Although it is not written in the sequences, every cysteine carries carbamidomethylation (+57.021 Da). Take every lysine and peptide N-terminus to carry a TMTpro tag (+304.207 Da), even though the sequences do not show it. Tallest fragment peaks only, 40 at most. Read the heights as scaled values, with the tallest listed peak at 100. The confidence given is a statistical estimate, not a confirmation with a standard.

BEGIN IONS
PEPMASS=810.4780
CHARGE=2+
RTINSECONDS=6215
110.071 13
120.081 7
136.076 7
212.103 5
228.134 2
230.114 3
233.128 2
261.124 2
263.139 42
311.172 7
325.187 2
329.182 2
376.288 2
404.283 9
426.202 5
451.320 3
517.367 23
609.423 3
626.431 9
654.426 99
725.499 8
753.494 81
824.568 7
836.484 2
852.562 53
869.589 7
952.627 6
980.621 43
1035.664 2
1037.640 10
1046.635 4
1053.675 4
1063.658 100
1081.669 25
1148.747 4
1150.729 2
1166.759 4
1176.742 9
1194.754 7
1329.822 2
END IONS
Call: VLHVVQTLYPF (prob. 0.99)
PTMs: only the fixed ones
Monoisotopic mass: 1618.9408 Da
Bond coverage: 9 of 10
From protein: Cytoplasmic protein (Nck2, A6INR5)
Protein positions: 196-206
Species: Rattus norvegicus
Termini: one end was not made by the enzyme
Residues the ladder does not order: P10-F11
Fragment assignments: 1063.658 -> b7-H2O | 654.426 -> b3 | 753.494 -> b4 | 852.562 -> b5 | 980.621 -> b6 | 263.139 -> y2 | 1081.669 -> b7 | 517.367 -> b2 | 110.071 -> imm H | 404.283 -> b1 | 1176.742 -> b8-H2O | 626.431 -> a3 | 725.499 -> a4 | 1194.754 -> b8 | 824.568 -> a5 | 311.172 -> internal VQT-H2O | 136.076 -> imm Y | 120.081 -> imm F | 952.627 -> a6 | 426.202 -> y3 | 212.103 -> internal QT-H2O | 1166.759 -> a8 | 1053.675 -> a7 | 230.114 -> internal QT | 228.134 -> internal VQ | 329.182 -> internal VQT | 261.124 -> internal YP | 376.288 -> a1 | 233.128 -> internal YP-CO

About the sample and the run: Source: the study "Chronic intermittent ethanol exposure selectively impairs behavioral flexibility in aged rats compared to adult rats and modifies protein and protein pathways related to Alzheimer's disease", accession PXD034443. The origin of the sample is Rattus norvegicus. Sample details: material: hippocampus; time: young adult (8 weeks old at start); tmt mix: ethanol gavage and water gavage rats; fraction: 1. Proteolytic enzyme: trypsin. Mass spectrometer used: Q Exactive HF.